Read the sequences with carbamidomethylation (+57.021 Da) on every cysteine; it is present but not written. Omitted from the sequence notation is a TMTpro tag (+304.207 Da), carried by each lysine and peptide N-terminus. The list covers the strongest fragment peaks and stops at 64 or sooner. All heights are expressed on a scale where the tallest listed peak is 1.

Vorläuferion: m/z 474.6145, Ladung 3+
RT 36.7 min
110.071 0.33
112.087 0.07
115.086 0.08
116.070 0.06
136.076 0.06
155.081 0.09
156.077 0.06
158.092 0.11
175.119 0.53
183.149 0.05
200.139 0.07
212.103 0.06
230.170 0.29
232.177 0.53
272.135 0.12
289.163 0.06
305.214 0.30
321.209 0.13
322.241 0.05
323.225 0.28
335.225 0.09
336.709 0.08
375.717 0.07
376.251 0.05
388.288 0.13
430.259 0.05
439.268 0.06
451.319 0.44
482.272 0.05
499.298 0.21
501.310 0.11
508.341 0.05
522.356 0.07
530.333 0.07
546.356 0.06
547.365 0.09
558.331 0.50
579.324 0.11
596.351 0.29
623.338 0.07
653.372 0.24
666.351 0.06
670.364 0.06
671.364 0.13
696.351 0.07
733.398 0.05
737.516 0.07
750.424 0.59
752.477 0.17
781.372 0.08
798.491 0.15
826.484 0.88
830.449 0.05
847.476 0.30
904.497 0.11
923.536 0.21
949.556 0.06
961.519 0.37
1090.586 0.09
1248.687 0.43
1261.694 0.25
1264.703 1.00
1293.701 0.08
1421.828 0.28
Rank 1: RGGPPGPPINR (99%)
Elemental formula: C56[13C]7H105N19[15N]2O16 | Theoretical neutral mass: 1420.8224 Da | Error: -0.5 ppm | Explained intensity: 52% | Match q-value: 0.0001 | From protein: Eukaryotic translation initiation factor 4 gamma 1 (Eif4g1, Q6NZJ6) | Residues: 1036-1046 | Taxon: Mus musculus | Measured neutral mass: 1420.822 Da
Fragment annotation: 826.484 b6, 750.424 y7, 175.119 y1, 558.331 b3-NH3, 961.519 y10, 305.214 tag ion, 847.476 y8, 596.351 y5, 1421.828 precursor, 653.372 y6, 923.536 b7, 499.298 y4, 798.491 a6, 272.135 y2-NH3, 579.324 y5-NH3, 904.497 y9, 158.092 y1-NH3, 501.310 b2-NH3, 155.081 GP internal, 547.365 a3, 336.709 b4 2+, 112.087 R-NH3 immonium, 375.717 y7 2+, 289.163 y2, 212.103 GGP internal, 733.398 y7-NH3, 482.272 y4-NH3, 830.449 y8-NH3

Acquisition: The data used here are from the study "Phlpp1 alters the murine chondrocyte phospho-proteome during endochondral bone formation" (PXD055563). The sample was sourced from Mus musculus. The sample: material: chondrocytes; extract: total protein (unenriched); fraction: 11. Proteins were cut into peptides with trypsin. The mass spectrometer was Orbitrap Fusion Lumos.